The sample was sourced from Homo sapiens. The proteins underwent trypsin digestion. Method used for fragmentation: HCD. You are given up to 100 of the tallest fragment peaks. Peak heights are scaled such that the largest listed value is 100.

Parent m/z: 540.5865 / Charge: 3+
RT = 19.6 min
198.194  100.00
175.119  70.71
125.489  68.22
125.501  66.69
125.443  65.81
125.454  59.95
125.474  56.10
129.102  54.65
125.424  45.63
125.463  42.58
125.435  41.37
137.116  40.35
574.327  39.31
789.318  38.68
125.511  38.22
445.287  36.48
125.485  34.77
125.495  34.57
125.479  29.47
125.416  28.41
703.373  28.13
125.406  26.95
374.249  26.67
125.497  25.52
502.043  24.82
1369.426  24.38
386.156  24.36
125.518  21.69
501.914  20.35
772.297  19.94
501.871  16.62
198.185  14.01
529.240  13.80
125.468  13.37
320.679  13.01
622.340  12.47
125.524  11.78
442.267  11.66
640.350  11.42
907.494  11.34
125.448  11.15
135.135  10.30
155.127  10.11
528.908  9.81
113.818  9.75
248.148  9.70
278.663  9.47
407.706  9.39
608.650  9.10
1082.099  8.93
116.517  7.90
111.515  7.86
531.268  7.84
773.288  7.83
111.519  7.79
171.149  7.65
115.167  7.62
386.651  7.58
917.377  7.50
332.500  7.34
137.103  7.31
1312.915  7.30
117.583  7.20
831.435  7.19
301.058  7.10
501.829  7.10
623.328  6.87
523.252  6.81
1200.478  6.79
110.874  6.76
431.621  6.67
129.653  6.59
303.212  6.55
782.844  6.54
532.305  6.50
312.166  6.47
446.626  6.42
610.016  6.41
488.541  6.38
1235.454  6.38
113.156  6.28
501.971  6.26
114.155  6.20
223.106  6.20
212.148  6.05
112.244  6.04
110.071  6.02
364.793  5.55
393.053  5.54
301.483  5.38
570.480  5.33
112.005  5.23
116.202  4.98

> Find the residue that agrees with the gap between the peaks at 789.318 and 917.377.
The match is glutamine (Q): gap 128.059, residue mass 128.059.

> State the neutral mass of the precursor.
1618.738 Da [(m/z − 1.00728) × 3].

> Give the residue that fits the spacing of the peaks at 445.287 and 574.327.
Spacing 129.040 -> glutamate (E), residue mass 129.043.

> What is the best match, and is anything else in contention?
QMREEDQEEAAKR
Certainty: 99%

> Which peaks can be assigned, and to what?
175.119  y1
303.212  y2
374.249  y3
445.287  y4
574.327  y5
703.373  y6
831.435  y7
789.318  b6
917.377  b7
278.663  y5-H2O^2
407.706  y7-NH3^2
772.297  b6-NH3
386.156  b6-H2O^2
386.651  b6-NH3^2

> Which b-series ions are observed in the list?
b6 and b7.

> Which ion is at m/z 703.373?
m/z 703.373 is labelled y6, which refers to the last 6 residues (EEAAKR), charge 1+.

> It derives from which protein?
Ribosome biogenesis regulatory protein homolog (RRS1, Q15050), residues 291 to 303.